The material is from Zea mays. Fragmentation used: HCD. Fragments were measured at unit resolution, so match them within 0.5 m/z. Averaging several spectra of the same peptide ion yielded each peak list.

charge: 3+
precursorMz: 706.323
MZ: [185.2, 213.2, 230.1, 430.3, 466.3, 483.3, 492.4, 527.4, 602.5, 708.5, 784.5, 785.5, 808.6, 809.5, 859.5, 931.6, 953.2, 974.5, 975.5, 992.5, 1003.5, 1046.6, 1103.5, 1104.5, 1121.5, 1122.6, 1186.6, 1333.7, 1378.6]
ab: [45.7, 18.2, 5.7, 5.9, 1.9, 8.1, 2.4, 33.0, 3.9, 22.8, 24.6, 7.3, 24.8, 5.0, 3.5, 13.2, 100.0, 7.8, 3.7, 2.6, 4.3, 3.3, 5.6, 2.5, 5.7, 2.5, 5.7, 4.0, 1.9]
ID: LVEC(cam)SDPNRDFPC(cam)PPASR (0.90)
Mods: carbamidomethylation on C4 and carbamidomethylation on C13
Calculated monoisotopic mass: 2115.9466 Da
Matched intensity: 76%
Annotation:
a(2): 185.2
b(2): 213.2
y(4): 430.3
y(5): 527.4
y(7): 784.5
y(7) iso1: 785.5
y(14)^2+: 808.6
y(8): 931.6
y(16)^2+: 953.2
y(9): 1046.6
b(10): 1186.6
b(11): 1333.7